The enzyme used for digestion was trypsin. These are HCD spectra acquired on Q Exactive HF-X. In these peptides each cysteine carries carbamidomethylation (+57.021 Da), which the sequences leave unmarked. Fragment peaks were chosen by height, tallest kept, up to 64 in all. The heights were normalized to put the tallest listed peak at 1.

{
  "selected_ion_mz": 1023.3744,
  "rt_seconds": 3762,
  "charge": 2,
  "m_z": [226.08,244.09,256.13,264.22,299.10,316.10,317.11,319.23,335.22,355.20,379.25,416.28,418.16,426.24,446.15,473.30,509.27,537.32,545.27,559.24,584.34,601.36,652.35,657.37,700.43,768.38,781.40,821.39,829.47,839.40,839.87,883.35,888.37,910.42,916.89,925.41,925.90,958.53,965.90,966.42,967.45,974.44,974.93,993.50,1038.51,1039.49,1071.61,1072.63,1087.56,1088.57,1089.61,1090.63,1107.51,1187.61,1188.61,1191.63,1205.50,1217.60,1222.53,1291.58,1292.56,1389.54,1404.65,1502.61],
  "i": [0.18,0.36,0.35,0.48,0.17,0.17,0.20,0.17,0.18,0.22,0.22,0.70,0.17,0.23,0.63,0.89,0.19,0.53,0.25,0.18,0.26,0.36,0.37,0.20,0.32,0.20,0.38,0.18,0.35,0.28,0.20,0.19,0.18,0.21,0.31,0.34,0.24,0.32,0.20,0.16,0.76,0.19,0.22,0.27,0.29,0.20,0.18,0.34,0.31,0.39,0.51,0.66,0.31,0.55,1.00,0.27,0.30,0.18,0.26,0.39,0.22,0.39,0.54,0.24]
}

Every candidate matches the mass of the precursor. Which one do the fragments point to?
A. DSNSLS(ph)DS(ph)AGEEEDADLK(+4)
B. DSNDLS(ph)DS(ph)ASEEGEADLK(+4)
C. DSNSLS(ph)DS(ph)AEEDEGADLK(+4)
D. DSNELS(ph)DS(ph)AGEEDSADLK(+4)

Final answer: D, DSNELS(ph)DS(ph)AGEEDSADLK(+4). Counting the matched b and y ions gives 3 for A, 3 for B, 3 for C and 11 for D.

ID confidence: confident
Interpreted peaks: y2 (264.22); y3 (379.25); y5 (537.32); y6 (652.35); y7 (781.40); y8 (910.42); y9 (967.45); y11 (1205.50); b3 (317.11); b4 (446.15); b5 (559.24); y11-H3PO4 (1107.51); y12-H3PO4 (1222.53); y13-H3PO4 (1389.54); y14-H3PO4 (1502.61); y17-H3PO4 2+ (916.89); b3-H2O (299.10); a4 (418.16)